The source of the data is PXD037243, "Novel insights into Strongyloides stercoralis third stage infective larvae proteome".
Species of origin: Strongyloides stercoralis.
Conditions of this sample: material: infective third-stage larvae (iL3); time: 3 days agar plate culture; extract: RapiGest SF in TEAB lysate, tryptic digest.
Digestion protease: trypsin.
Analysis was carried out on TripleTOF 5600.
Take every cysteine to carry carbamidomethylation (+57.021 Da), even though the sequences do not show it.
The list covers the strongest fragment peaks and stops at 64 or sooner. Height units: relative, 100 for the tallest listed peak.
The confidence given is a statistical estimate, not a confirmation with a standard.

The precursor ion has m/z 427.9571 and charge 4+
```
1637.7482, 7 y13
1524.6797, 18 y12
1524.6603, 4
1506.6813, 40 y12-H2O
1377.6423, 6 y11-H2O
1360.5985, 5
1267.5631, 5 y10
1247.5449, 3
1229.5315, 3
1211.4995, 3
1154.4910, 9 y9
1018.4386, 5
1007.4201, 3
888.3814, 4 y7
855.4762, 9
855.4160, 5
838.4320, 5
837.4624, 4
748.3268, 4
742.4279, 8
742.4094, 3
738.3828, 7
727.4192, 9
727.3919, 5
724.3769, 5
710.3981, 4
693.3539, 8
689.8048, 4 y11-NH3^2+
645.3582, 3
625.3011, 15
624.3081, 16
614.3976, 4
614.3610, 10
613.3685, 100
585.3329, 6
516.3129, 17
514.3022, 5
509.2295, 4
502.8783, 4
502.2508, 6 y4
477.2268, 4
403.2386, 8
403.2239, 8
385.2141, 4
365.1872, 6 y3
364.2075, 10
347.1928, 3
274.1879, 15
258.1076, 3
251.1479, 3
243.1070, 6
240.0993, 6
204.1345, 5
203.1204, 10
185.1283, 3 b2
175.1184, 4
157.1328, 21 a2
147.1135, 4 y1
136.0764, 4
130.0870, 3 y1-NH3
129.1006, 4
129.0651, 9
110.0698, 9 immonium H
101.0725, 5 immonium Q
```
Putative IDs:
1) ALEQLHEEQEHSMK (99%)
Chemical formula: C71H113N21O26S
Intensity explained: 27%
Precursor neutral mass: 1707.799 Da
Stretches of unproven order: E3-Q4, H6-E7, E8-E10, S12-M13